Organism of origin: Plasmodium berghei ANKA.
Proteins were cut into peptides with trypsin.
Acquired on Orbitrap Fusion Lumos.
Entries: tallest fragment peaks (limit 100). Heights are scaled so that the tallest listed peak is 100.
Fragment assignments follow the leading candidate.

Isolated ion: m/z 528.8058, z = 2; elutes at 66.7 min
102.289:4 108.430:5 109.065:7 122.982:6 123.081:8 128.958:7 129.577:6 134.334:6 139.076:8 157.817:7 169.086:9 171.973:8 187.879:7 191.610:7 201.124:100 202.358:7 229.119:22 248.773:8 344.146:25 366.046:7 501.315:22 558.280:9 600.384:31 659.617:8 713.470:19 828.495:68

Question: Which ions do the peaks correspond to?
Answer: 501.315: y4, 600.384: y5, 713.470: y6, 828.495: y7, 229.119: b2, 344.146: b3, 201.124: a2

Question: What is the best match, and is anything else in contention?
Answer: DIDLVNVIR
Reliability: confident
Not ruled out: none

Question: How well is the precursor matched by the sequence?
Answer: The m/z calculates to 528.8060, so the error is -0.4 ppm.